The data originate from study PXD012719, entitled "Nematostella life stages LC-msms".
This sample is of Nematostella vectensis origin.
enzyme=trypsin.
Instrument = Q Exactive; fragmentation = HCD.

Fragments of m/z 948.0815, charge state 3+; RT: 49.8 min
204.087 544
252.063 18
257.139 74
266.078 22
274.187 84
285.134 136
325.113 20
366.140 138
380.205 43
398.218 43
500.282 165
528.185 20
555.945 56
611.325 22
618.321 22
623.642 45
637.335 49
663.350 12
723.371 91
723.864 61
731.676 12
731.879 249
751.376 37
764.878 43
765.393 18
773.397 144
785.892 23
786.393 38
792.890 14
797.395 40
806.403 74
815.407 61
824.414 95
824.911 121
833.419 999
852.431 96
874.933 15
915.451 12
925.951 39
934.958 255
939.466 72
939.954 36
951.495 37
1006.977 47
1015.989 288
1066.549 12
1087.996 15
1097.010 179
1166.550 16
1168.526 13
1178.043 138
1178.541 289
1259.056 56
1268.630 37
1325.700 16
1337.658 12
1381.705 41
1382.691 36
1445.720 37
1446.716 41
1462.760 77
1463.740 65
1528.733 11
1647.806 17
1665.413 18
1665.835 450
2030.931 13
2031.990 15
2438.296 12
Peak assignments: y2 274.187, y4 500.282, y5 637.335, y6 751.376, y7 852.431, y8 951.495, y11 1325.700, y11 2+ 663.350, b2 285.134, b3 398.218, b5 611.325, b3-H2O 380.205, a2 257.139, HexNAc 204.087, HexHexNAc 366.140, Hex2HexNAc 528.185, Y1 3+ 555.945, Y2 3+ 623.642, Y4 3+ 731.676, Y0 2+ 731.879, Y1 2+ 833.419, Y2 2+ 934.958, Y3 2+ 1015.989, Y4 2+ 1097.010, Y5 2+ 1178.043, Y0 1462.760, Y1 1665.835, Y5 2+ iso1 1178.541
Top hit: HFIN[+1378.4757]VTNHPEVR selected as M+1 [highly likely, 90%]
PTMs: an N-glycan of composition HexNAc2Hex6 on N4 | Calculated mass: 2840.2234 Da | Explained intensity: 74% | Bonds covered: 9 of 11 | Protein match: Vitellogenin (NEMVEDRAFT_v1g205229, A7S177) | Position in protein: 620-631 | Observed mass: 2841.223 Da (M+1 peak) | Order taken from the database: P9-E10, V11-R12